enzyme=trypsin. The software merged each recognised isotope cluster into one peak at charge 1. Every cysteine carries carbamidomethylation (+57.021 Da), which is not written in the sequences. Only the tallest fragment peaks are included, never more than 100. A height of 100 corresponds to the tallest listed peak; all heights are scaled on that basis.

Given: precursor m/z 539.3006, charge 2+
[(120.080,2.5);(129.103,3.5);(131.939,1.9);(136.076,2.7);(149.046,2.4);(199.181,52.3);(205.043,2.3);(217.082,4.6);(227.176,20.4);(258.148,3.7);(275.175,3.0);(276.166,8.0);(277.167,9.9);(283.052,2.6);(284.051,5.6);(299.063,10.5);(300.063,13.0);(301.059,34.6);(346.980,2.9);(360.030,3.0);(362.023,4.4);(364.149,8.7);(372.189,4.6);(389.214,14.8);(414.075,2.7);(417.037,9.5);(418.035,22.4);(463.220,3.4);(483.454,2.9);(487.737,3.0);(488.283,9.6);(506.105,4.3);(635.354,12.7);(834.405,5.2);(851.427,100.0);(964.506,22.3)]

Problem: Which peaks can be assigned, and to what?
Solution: 275.175 (y2+), 389.214 (y3+), 488.283 (y4+), 635.354 (y5+), 851.427 (y7+), 964.506 (y8+), 227.176 (b2+), 129.103 (y1-H2O+), 258.148 (y2-NH3+), 372.189 (y3-NH3+), 834.405 (y7-NH3+), 199.181 (a2+), 217.082 (internal SE), 364.149 (internal SEF), 463.220 (internal SEFV), 120.080 (immonium F)

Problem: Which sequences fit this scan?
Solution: {"ILSEFVNQK": 0.99}

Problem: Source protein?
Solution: Coiled-coil domain-containing protein 186 (LOC113492347, A0A7E5VBF5, Trichoplusia ni), residues 184 to 192.

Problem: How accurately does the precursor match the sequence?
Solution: Calculated m/z: 539.3006; error: 0.0 ppm.

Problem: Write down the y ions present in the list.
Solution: y2, y3, y4, y5, y7 and y8.

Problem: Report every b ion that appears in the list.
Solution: b2.